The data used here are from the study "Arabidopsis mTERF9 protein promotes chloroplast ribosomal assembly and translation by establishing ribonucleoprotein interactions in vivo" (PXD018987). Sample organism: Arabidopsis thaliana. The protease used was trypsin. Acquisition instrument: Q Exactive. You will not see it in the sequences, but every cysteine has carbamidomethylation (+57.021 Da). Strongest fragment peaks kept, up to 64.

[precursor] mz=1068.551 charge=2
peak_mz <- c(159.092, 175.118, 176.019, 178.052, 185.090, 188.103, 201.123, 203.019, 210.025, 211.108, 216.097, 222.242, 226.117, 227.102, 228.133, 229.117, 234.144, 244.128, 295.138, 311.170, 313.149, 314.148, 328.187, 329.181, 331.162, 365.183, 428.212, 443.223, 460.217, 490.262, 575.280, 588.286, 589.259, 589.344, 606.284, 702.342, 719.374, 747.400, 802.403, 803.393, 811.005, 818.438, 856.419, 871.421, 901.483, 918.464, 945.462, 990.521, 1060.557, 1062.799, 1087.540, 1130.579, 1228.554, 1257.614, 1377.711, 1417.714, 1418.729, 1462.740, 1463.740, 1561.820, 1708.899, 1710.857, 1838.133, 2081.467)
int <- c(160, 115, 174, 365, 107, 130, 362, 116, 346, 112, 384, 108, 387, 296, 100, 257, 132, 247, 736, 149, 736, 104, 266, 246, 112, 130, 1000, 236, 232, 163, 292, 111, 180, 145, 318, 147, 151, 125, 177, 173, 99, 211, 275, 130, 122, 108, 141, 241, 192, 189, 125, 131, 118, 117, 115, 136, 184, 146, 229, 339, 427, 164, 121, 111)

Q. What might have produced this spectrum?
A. NTLNYLTAASAVKDVFPSQP (secure)

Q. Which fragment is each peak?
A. y2+ = 244.13, y3+ = 331.16, y4+ = 428.21, y5+ = 575.28, y14+ = 1417.71, b2+ = 216.10, b3+ = 329.18, b4+ = 443.22, b5+ = 606.28, b6+ = 719.37, b14+ = 1462.74, b15+ = 1561.82, b16+ = 1708.90, y2-H2O+ = 226.12, y2-NH3+ = 227.10, y3-H2O+ = 313.15, b3-H2O+ = 311.17, b5-H2O+ = 588.29, b5-NH3+ = 589.26, b6-NH3+ = 702.34, b7-H2O+ = 802.40, b7-NH3+ = 803.39, b9-NH3+ = 945.46, a2+ = 188.10, int. PS = 185.09, int. LN = 228.13, int. FPSQ = 460.22, int. KDVF = 490.26, y14+ iso1 = 1418.73, b14+ iso1 = 1463.74